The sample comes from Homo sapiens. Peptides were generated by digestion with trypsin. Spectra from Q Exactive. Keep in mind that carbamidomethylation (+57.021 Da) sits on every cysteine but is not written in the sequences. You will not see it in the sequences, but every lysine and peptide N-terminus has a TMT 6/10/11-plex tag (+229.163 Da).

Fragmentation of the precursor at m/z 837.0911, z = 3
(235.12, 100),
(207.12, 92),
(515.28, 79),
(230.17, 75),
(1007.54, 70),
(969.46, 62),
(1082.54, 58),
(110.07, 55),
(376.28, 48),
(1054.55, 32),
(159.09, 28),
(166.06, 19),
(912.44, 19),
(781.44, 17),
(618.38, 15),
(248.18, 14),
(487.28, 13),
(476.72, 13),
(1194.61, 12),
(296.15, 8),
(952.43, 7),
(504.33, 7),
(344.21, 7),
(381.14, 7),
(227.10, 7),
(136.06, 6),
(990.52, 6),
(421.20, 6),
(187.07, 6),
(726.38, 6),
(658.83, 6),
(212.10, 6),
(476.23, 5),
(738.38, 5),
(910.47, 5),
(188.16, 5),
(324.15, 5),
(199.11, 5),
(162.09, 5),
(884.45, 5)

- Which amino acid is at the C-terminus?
  K = lysine.

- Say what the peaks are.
  internal-PH at 235.12 | internal-PH-CO at 207.12 | b3 at 515.28 | whole tag at 230.17 | y6 at 1007.54 | b8 at 969.46 | b9 at 1082.54 | immonium H at 110.07 | y1 at 376.28 | a9 at 1054.55 | immonium W at 159.09 | b7 at 912.44 | y4 at 781.44 | y3 at 618.38 | a3 at 487.28 | internal-HW-CO at 296.15 | b8-NH3 at 952.43 | y2 at 504.33 | b1 at 344.21 | internal-PE at 227.10 | y6-NH3 at 990.52 | internal-PHW at 421.20 | internal-GE at 187.07 | b5 at 726.38 | b11++ at 658.83 | internal-NP at 212.10 | internal-HW at 324.15 | internal-PE-CO at 199.11

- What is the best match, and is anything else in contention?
  NGNPNGEGLPHWPEYNQK (99%)

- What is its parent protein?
  Liver carboxylesterase 1 (CES1, P23141), residues 506 to 523.

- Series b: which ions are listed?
  b1, b3, b5, b7, b8, b9 and b11.

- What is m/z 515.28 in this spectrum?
  At m/z 515.28 the ion is b3, which denotes the first 3 residues (NGN), charge 1+.

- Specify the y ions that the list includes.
  y1, y2, y3, y4 and y6.